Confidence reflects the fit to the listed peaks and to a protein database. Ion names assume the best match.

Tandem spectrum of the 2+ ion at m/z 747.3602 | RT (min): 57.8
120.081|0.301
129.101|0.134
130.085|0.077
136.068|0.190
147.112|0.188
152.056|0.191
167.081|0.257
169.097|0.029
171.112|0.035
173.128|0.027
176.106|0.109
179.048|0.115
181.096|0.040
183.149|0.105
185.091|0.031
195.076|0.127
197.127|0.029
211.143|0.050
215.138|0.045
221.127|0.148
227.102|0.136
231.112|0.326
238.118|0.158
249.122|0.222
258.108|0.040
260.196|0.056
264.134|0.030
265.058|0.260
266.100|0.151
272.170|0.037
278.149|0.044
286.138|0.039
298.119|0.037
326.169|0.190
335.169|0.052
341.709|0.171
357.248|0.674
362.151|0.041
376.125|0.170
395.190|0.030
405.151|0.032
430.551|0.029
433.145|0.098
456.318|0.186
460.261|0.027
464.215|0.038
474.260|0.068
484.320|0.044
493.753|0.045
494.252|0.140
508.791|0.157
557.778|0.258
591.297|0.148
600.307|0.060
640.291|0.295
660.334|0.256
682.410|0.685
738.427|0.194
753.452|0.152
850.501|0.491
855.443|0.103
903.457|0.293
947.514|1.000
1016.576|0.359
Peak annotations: 147.112: y1 +K | 260.196: y2 +L | 357.248: y3 +P | 456.318: y4 +V | 682.410: y6 +PE | 341.709: y6++ | 753.452: y7 +A | 850.501: y8 +P | 557.778: y10++ +PS(ph) | 249.122: b2 +FT | 129.101: y1-H2O | 130.085: y1-NH3 | 460.261: y9-H3PO4++ | 1016.576: y10-H3PO4 | 508.791: y10-H3PO4++ | 231.112: b2-H2O | 362.151: b3-H2O | 221.127: a2 | 169.097: internal-PA | 183.149: internal-PL-CO | 197.127: internal-VP | 211.143: internal-PL | 227.102: internal-PE | 265.058: internal-PS(ph) | 326.169: internal-PEV | 395.190: internal-PAPE | 433.145: internal-PS(ph)PA | 120.081: imm. F
Leading candidate: FTMPS(ph)PAPEVPLK (confidence 0.99)
Modified residues: phosphorylation on S5 | Chemical formula: C66H105N14O21PS | Error: +1.4 ppm | Intensity explained: 54% | Backbone bonds with an ion: 9 of 12 | Precursor neutral mass: 1492.706 Da | Residues whose order the peaks leave open: F1-T2, P4-S5, P8-E9

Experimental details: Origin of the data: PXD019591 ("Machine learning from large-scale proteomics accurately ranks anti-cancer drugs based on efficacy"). This one is from Homo sapiens. Conditions of this sample: material: cancer cell line. Proteins were subjected to digestion with trypsin. Acquired on Q Exactive Plus.